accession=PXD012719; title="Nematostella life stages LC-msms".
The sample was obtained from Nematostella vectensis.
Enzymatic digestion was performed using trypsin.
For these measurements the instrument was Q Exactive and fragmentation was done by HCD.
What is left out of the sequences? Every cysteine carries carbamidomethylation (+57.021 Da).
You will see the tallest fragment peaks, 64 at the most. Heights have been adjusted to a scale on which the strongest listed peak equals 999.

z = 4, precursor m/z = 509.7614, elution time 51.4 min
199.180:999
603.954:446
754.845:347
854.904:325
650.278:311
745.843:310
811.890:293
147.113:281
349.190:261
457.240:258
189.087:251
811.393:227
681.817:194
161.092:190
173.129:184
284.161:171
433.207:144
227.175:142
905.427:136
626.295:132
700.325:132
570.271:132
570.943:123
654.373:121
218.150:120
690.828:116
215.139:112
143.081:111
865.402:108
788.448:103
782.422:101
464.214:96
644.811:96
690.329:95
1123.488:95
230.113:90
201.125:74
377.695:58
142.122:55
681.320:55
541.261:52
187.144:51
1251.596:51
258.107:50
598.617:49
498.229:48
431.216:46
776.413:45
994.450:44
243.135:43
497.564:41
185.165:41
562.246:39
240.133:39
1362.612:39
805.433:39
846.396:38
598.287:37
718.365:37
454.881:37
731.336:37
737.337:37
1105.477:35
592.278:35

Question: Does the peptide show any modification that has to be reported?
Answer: No, there is none to report.

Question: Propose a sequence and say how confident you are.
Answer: IITSIEQKEESKGEDMAK
Estimated confidence: very high, 99%

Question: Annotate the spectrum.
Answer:
y1 147.113
internal-TS-CO 161.092
internal-IT-CO 187.144
internal-TS 189.087
a2 199.180
y2-NH3 201.125
internal-IT 215.139
y2 218.150
b2 227.175
internal-EQ-CO 230.113
internal-IE 243.135
internal-EQ 258.107
y3 349.190
y8^2 433.207
y4 464.214
y14^3 541.261
y10^2 562.246
y15^3 570.271
y16^3 603.954
y11^2 626.295
y6 650.278
y12-H2O^2 681.320
y12-NH3^2 681.817
y12^2 690.329
y12^2+i 690.828
y13-H2O^2 745.843
y13^2 754.845
y14^2 811.393
y14^2+i 811.890
y15-NH3^2 846.396
y15^2 854.904
y8 865.402
y16^2 905.427
y9 994.450
y10-H2O 1105.477
y10 1123.488
y11 1251.596
y12-NH3 1362.612

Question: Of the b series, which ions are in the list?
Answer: b2.

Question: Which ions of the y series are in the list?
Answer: y1, y2, y3, y4, y6, y8, y9, y10, y11, y12, y13, y14, y15 and y16.

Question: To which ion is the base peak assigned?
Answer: The signal at m/z 199.180 is annotated a2: the first 2 residues (II), charge 1+, minus CO.